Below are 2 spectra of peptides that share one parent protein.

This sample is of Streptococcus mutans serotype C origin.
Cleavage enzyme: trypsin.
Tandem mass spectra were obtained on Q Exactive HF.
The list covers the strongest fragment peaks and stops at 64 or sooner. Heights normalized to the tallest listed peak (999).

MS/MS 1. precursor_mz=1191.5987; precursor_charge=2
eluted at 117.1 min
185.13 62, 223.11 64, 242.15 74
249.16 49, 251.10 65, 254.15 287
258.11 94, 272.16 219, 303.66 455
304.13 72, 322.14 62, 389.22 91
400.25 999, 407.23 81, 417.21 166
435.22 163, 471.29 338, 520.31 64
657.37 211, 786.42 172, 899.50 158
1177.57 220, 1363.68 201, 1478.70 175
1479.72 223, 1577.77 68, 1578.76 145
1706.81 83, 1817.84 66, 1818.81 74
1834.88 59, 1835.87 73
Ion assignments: 400.25 = y4 | 471.29 = y5 | 254.15 = b3-H2O | 1177.57 = y10 | 272.16 = b3 | 657.37 = y6 | 1363.68 = y12 | 1478.70 = y13 | 786.42 = y7 | 417.21 = b4-H2O | 435.22 = b4 | 899.50 = y8 | 1578.76 = b14-H2O | 258.11 = internal QE | 1706.81 = y15 | 407.23 = a4 | 242.15 = internal IQ | 1835.87 = y16 13C | 304.13 = internal ASY-H2O | 1577.77 = y14 | 1817.84 = y16-NH3 | 251.10 = internal SY | 223.11 = internal SY-CO | 322.14 = internal ASY | 185.13 = b2 | 1834.88 = y16
Peptide: LASYIQEVDSVYDIEWAPGVK
Probability: 99%

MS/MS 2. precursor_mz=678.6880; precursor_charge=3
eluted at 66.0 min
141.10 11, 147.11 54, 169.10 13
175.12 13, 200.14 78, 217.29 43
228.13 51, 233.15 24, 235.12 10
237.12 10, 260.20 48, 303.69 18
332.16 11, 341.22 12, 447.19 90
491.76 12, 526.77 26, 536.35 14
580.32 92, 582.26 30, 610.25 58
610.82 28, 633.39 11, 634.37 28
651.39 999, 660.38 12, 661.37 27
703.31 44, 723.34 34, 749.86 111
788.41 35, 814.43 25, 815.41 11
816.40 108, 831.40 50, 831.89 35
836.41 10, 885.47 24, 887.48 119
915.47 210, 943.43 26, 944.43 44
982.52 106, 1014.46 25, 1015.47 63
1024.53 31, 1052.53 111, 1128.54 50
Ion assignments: 915.47 = b8 | 887.48 = a8 | 1052.53 = b9 | 749.86 = b13^2 | 816.40 = b7 | 982.52 = y8 | 447.19 = internal PAYD | 610.25 = internal PAYDY | 147.11 = y1 | 831.40 = b14^2 | 260.20 = y2 | 703.31 = b6 | 788.41 = a7 | 723.34 = internal PAYDYI | 1024.53 = a9 | 610.82 = b11^2 | 526.77 = b9^2 | 814.43 = y6 | 885.47 = y7 | 536.35 = y4 | 491.76 = y8^2 | 332.16 = internal PAY
Peptide: RC(+57.02)LEGSLVHPAYDYILK
Probability: 99%

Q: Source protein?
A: Glycine--tRNA ligase alpha subunit (glyQ, Q8CWY6).

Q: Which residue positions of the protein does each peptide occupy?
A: LASYIQEVDSVYDIEWAPGVK (168-188), RCLEGSLVHPAYDYILK (226-242).

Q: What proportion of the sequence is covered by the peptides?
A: 38/305 residues (12%).